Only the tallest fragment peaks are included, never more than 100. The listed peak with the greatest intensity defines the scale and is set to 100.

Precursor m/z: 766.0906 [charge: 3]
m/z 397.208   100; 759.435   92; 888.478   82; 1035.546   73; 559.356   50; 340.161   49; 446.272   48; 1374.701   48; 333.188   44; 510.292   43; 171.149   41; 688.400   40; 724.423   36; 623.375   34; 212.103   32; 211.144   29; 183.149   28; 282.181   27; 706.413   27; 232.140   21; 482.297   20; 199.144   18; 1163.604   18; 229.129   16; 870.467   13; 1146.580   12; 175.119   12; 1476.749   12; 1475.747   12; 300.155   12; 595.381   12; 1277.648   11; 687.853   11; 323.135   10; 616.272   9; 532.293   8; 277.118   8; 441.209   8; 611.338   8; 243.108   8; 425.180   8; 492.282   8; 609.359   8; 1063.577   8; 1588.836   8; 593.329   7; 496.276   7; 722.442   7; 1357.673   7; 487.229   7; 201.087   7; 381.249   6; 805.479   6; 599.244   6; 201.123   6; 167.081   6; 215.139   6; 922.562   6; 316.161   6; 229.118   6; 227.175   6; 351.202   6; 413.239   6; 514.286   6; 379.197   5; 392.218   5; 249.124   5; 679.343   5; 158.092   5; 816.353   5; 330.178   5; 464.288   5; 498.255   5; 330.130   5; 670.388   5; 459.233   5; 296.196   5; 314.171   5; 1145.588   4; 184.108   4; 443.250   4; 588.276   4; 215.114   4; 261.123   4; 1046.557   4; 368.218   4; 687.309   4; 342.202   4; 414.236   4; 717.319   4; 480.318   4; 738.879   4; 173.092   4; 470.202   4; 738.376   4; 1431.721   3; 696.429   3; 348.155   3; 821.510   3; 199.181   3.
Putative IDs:
#1 VVPLADILTPNQFEAELLTGR (0.99)
Mods: none; Monoisotopic mass: 2295.2474 Da; Bonds covered: 17 of 20; Residues whose order the peaks leave open: L4-A5, D6-I7
Peak annotations: 397.21: internal PLAD; 759.44: y7; 888.48: y8; 1035.55: y9; 559.36: y5; 340.16: internal PNQ; 446.27: y4; 1374.70: y12; 333.19: y3; 510.29: internal PLADI; 171.15: a2; 688.40: y6; 623.38: internal PLADIL; 212.10: internal PN; 211.14: internal PL; 183.15: internal PL-CO; 282.18: internal PLA; 232.14: y2; 199.14: b2; 1163.60: y10; 870.47: y8-H2O; 1146.58: y10-NH3; 175.12: y1; 1476.75: y13 M+1; 1475.75: y13; 300.16: internal LAD; 1277.65: y11; 687.85: y12++; 616.27: internal PNQFE; 277.12: internal FE; 441.21: internal TPNQ; 243.11: internal NQ; 1588.84: y14; 1357.67: y12-NH3; 487.23: internal PNQF; 201.09: internal EA; 381.25: internal VPLA; 201.12: internal DI-CO; 215.14: internal LT; 922.56: b9; 316.16: y3-NH3; 229.12: internal DI; 227.18: internal IL; 413.24: internal LADI; 249.12: internal FE-CO; 679.34: y12-NH3++; 158.09: y1-NH3; 330.13: internal EAE; 670.39: y6-H2O; 296.20: b3; 314.17: internal AEL; 1145.59: y10-H2O; 184.11: internal PN-CO; 443.25: internal DILT; 215.11: y2-NH3; 687.31: internal PNQFEA; 342.20: internal DIL; 480.32: b5; 738.88: y13++ M+1; 173.09: internal EA-CO; 738.38: y13++; 348.16: internal FEA; 821.51: b8; 199.18: internal IL-CO

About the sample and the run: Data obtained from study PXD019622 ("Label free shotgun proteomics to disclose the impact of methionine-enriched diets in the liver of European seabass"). The material is from Dicentrarchus labrax. Sample conditions: material: liver; time: 85 days of feeding. Proteins were proteolysed with trypsin. Recorded on Q Exactive.